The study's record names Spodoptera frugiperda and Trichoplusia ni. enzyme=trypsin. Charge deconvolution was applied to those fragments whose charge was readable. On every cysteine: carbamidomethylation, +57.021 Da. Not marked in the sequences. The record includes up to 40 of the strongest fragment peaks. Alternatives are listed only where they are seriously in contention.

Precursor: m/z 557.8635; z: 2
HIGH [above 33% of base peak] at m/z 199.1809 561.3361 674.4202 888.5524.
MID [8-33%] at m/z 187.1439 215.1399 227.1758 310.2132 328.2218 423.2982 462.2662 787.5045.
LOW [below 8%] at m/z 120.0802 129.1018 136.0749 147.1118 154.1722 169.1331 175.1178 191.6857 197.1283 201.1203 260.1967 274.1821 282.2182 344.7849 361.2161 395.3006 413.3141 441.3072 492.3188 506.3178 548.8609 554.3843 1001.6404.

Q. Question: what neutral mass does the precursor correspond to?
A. With 1.00728 as the proton mass, (m/z − 1.00728) × 2 = 1113.712 Da.

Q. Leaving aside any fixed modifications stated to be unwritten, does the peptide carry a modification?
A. No, nothing to report.

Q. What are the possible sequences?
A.
1. LLTLIVTSVR: 99%

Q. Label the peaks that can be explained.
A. 175.1178: y1; 187.1439: int(LT-28); 197.1283: int(LT-18); 199.1809: a2; 215.1399: int(LT); 227.1758: b2; 310.2132: b3-18; 328.2218: b3; 361.2161: y3; 413.3141: a4; 423.2982: b4-18; 441.3072: b4; 462.2662: y4; 492.3188: y9-18(2+); 548.8609: p-18(2+); 554.3843: b5; 561.3361: y5; 674.4202: y6; 787.5045: y7; 888.5524: y8; 1001.6404: y9

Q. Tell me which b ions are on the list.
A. b2, b3, b4 and b5.

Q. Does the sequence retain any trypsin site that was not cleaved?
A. None.

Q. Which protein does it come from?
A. Annexin (LOC113501989, A0A7E5WFF1, Trichoplusia ni), residues 152 to 161.

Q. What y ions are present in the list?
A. y1, y3, y4, y5, y6, y7, y8 and y9.